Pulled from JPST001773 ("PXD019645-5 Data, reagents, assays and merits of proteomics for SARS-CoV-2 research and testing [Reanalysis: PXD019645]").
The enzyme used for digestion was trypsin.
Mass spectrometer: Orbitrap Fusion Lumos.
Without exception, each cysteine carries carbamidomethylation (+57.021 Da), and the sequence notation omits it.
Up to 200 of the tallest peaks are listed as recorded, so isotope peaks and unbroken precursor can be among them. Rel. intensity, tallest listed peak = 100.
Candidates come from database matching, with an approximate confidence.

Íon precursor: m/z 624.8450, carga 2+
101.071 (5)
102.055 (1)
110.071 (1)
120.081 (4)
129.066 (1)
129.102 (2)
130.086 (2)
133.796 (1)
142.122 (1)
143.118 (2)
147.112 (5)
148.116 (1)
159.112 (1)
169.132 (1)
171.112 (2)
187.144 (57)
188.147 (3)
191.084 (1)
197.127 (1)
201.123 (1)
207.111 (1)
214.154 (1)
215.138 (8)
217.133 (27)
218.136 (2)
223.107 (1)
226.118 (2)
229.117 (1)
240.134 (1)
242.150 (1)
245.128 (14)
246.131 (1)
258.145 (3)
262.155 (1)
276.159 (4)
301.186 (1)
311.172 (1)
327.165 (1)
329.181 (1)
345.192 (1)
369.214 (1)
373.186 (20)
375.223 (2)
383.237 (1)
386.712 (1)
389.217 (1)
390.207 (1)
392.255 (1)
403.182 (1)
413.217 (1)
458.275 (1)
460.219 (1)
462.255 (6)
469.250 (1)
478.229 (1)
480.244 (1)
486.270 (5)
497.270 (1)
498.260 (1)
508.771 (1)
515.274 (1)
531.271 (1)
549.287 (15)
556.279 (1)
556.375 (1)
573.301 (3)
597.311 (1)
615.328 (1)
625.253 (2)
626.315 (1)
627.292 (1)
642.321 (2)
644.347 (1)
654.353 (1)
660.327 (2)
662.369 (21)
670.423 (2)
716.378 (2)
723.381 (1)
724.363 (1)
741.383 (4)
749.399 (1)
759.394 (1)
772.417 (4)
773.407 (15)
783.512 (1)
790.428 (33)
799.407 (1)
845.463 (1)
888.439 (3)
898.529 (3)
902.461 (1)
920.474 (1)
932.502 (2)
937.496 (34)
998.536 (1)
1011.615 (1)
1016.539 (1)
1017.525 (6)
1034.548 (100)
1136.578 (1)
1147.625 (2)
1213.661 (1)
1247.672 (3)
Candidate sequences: {"TLPFQLSSVEK": "99%"}
PTMs: none; Monoisotopic mass: 1247.6762 Da; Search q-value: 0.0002
Peak assignments: {"1034.55": "y9", "187.14": "a2", "937.50": "y8", "790.43": "y7", "217.13": "internal-PF-CO", "662.37": "y6", "373.19": "internal-PFQ", "549.29": "y5", "773.41": "y7-NH3", "245.13": "internal-PF", "215.14": "b2", "1017.53": "y9-NH3", "462.26": "y4", "147.11": "y1", "486.27": "internal-LPFQ", "101.07": "immonium Q", "120.08": "immonium F", "772.42": "y7-H2O", "573.30": "internal-PFQLS", "188.15": "a2 13C", "258.15": "y2-H2O", "129.10": "y1-H2O", "1147.63": "y10", "375.22": "y3", "218.14": "internal-PF-CO 13C", "130.09": "y1-NH3", "246.13": "internal-PF 13C", "469.25": "y8 2+", "386.71": "y7-H2O 2+", "242.15": "internal-QL", "403.18": "internal-SSVE", "229.12": "internal-VE", "197.13": "b2-H2O", "214.15": "internal-QL-CO", "201.12": "internal-LS", "508.77": "y9-H2O 2+", "329.18": "internal-QLS", "920.47": "y8-NH3", "1016.54": "y9-H2O", "531.27": "y5-H2O", "389.22": "internal-FQL", "311.17": "internal-QLS-H2O", "102.06": "immonium E", "148.12": "y1 13C"}